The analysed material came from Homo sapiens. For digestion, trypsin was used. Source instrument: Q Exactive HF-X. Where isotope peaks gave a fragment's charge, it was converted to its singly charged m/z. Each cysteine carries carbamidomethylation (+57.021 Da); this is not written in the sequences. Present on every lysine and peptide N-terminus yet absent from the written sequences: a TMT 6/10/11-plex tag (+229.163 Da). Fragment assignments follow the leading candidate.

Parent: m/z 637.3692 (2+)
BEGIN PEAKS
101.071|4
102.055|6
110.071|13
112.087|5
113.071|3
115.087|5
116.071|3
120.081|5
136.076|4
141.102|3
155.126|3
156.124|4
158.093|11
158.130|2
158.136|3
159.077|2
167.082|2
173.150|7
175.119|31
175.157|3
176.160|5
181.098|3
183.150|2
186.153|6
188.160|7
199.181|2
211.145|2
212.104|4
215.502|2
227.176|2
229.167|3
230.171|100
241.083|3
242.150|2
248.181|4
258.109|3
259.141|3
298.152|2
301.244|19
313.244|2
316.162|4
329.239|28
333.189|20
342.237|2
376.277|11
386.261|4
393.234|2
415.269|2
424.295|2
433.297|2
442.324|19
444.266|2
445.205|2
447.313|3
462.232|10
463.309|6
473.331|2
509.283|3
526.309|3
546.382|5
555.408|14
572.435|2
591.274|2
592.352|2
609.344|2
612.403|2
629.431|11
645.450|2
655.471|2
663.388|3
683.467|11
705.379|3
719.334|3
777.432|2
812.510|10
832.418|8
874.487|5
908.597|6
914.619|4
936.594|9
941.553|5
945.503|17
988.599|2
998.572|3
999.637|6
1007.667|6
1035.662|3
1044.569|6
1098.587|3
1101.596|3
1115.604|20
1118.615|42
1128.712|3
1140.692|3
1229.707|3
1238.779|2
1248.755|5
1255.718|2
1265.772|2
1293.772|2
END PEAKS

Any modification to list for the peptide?
No, none to report.

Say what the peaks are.
175.119: y1, 333.189: y3, 462.232: y4, 591.274: y5, 719.334: y6, 832.418: y7, 945.503: y8, 329.239: b1, 442.324: b2, 555.408: b3, 683.467: b4, 812.510: b5, 941.553: b6, 998.572: b7, 158.093: y1-17, 259.141: y2-17, 316.162: y3-17, 445.205: y4-17, 301.244: a1, 655.471: a4, 101.071: immonium Q, 102.055: immonium E, 112.087: immonium R-17, 230.171: intact tag

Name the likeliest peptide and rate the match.
VLLQEEGTR
Certainty: firm
Next best: none close

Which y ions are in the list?
y1, y3, y4, y5, y6, y7 and y8.

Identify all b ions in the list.
b1, b2, b3, b4, b5, b6 and b7.

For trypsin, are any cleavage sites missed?
No missed sites.

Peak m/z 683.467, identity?
m/z 683.467 is identified as b4, representing the first 4 residues (VLLQ), charge 1+.